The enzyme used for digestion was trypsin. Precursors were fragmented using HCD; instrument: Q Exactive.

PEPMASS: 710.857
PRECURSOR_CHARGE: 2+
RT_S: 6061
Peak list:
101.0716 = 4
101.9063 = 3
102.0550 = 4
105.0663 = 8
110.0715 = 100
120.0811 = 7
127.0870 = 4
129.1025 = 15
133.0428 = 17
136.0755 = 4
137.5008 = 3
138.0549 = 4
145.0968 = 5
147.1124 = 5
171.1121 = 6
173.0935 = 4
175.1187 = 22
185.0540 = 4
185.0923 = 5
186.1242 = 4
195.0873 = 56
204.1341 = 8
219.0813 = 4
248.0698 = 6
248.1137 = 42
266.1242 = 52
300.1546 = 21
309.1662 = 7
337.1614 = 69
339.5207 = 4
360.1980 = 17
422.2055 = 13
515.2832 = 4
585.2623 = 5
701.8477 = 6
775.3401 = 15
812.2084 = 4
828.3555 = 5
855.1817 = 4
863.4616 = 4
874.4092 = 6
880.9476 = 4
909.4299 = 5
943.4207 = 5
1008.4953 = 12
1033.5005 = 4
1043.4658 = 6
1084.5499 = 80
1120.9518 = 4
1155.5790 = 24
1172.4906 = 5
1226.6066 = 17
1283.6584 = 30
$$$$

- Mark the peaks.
  175.1187 is y1, 360.1980 is y3, 775.3401 is y6, 874.4092 is y7, 1084.5499 is y9, 1155.5790 is y10, 1283.6584 is y12, 195.0873 is b2, 266.1242 is b3, 337.1614 is b4, 248.1137 is b3-H2O, 309.1662 is a4, 701.8477 is precursor-H2O(2+), 110.0715 is immonium H

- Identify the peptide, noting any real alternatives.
  HGAAPLVWNDNAR (very strong)

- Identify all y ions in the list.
  y1, y3, y6, y7, y9, y10 and y12.

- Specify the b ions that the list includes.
  b2, b3 and b4.

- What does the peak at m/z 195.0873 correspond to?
  What appears at m/z 195.0873 is b2, namely the first 2 residues (HG), charge 1+.